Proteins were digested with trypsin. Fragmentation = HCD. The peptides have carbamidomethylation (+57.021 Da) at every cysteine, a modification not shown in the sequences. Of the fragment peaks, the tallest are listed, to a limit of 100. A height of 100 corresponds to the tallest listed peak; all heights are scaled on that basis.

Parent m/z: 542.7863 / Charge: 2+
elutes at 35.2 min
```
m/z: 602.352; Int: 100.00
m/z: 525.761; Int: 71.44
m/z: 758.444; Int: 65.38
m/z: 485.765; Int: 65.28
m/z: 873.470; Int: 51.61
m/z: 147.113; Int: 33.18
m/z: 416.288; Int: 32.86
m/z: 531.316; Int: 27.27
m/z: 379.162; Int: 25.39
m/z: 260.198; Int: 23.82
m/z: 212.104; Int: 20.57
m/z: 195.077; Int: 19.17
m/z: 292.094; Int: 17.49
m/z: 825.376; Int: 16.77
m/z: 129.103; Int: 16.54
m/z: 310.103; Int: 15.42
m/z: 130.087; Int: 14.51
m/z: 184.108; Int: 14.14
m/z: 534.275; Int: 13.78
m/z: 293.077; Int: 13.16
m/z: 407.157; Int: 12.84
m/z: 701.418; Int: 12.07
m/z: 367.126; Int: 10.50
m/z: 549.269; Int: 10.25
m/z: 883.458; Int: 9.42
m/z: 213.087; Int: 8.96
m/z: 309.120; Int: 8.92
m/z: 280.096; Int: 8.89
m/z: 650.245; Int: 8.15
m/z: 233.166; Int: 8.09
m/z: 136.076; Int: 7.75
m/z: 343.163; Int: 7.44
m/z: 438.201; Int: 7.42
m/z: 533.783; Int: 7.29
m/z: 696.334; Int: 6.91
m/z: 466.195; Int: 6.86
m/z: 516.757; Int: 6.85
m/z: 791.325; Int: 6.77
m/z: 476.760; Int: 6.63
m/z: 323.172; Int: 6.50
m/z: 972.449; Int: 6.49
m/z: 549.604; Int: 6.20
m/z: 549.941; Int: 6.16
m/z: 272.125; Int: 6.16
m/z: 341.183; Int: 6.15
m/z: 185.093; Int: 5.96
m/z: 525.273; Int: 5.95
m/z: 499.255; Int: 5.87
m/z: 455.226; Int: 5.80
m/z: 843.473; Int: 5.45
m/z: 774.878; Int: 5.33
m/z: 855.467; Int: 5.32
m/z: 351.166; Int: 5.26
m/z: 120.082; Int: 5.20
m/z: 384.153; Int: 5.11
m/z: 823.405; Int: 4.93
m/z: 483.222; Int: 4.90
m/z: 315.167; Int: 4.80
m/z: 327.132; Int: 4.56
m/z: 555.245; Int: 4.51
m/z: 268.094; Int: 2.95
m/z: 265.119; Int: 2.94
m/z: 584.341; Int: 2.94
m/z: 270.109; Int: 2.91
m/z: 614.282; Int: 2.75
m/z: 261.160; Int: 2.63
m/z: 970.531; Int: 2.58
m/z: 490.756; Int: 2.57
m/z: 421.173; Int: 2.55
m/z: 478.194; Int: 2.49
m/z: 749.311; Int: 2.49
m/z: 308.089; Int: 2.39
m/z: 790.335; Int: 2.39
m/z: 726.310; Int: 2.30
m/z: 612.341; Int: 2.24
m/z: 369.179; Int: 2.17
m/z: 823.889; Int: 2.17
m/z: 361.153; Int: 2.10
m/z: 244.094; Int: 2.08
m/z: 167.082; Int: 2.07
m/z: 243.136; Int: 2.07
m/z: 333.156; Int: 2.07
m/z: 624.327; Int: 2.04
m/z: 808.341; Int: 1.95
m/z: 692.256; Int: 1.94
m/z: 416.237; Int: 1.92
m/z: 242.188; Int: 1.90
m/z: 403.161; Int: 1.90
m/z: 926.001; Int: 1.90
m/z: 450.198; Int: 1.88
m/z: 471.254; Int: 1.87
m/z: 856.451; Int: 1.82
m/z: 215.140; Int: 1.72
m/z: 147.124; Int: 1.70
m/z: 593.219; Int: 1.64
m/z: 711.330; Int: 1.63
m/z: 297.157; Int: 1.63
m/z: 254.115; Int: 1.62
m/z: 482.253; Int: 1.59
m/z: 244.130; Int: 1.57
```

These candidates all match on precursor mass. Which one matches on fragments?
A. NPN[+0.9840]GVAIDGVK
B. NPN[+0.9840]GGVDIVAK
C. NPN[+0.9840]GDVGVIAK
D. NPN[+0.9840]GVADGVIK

The answer is D. How many b and y ions match? 12 for A, 9 for B, 9 for C and 16 for D.

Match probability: 0.99
Peak labels:
mz,ion
147.113,y1
260.198,y2
416.288,y4
531.316,y5
602.352,y6
701.418,y7
758.444,y8
873.470,y9
970.531,y10
485.765,y10^2
212.104,b2
327.132,b3
384.153,b4
483.222,b5
726.310,b8
825.376,b9
129.103,y1-H2O
130.087,y1-NH3
242.188,y2-H2O
584.341,y6-H2O
855.467,y9-H2O
856.451,y9-NH3
476.760,y10-H2O^2
195.077,b2-NH3
309.120,b3-H2O
310.103,b3-NH3
367.126,b4-NH3
466.195,b5-NH3
184.108,a2
455.226,a5
533.783,parent-H2O^2
534.275,parent-NH3^2
185.093,PN[+0.9840]-CO internal
213.087,PN[+0.9840] internal
244.094,ADG internal
270.109,PN[+0.9840]G internal
272.125,N[+0.9840]GV internal
343.163,N[+0.9840]GVA internal
369.179,PN[+0.9840]GV internal
555.245,PN[+0.9840]GVAD internal